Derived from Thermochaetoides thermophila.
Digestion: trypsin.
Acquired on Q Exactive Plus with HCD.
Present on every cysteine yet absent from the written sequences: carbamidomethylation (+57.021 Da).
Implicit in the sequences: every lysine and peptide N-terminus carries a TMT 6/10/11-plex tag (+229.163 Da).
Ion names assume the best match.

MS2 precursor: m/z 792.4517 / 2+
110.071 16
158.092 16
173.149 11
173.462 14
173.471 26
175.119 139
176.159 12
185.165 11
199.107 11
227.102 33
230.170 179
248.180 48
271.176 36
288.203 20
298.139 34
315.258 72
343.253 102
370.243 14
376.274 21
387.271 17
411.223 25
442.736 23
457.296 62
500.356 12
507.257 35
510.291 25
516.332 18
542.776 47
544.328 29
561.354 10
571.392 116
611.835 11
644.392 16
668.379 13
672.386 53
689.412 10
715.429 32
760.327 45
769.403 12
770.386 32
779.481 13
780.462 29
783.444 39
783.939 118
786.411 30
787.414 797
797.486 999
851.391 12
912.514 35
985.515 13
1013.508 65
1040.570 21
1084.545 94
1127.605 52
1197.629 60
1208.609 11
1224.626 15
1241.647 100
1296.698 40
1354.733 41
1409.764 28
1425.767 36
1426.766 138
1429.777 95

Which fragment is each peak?
y7	797.49
b5	787.41
intact tag	230.17
y1	175.12
precursor-NH3++	783.94
y5	571.39
b1	343.25
y11	1241.65
b8	1084.55
a1	315.26
b7	1013.51
b2	457.30
b9	1197.63
b4	672.39
y10	1127.61
b10	1296.70
precursor-H2O++	783.44
y2-NH3	271.18
y8	912.51
int PEA	298.14
int PE	227.10
b5-NH3	770.39
y7-NH3	780.46
b3	544.33
int PEALV	510.29
int PEAL	411.22
y9	1040.57
y2	288.20
a3	516.33
y3	387.27
a4	644.39
y1-NH3	158.09
y11-NH3	1224.63
y3-NH3	370.24
a7	985.52
y7-H2O	779.48
b5-H2O	769.40
y4	500.36
int PE-CO	199.11

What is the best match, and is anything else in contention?
LNSQDPEALVLR (99%)